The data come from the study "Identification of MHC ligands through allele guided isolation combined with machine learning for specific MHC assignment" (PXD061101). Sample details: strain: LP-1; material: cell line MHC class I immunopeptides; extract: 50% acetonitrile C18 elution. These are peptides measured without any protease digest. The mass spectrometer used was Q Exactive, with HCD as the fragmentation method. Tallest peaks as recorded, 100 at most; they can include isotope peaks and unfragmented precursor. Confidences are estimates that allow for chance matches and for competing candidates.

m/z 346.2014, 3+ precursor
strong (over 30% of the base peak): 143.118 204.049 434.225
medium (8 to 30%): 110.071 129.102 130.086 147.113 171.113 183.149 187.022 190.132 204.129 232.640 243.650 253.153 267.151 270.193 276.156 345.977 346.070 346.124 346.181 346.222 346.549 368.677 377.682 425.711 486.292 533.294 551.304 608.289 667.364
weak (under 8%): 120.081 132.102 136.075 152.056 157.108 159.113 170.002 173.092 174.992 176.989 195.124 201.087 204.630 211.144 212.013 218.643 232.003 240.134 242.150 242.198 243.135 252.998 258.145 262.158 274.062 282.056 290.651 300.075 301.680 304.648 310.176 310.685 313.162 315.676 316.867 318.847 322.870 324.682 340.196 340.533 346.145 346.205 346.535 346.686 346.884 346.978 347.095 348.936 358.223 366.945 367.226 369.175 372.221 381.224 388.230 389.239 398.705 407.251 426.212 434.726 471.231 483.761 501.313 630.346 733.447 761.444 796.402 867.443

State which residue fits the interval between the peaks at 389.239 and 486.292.
Measured gap 97.053 versus residue mass 97.053: a match to proline (P).

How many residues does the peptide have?
9 amino acid residues.

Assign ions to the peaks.
  110.071 Imm-H
  129.102 y1-H2O
  130.086 y1-NH3
  143.118 a2
  147.113 y1
  171.113 b2
  195.124 y3++
  232.640 b4++
  243.650 y4++
  258.145 y2-H2O
  267.151 b5-H2O++
  276.156 y2
  315.676 b6-H2O++
  324.682 b6++
  340.196 precursor-H2O+++
  340.533 precursor-H2O+++ iso1
  372.221 b7-H2O++
  381.224 b7++
  389.239 y3
  486.292 y4
  533.294 b5-H2O
  551.304 b5
  630.346 b6-H2O
  733.447 a7
  761.444 b7

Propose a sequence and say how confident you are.
LGHRSPLEK
Match probability: 99%

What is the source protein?
M-phase phosphoprotein 9 (MPHOSPH9, Q99550), residues 863 to 871.

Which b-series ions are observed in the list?
b2, b4, b5, b6 and b7.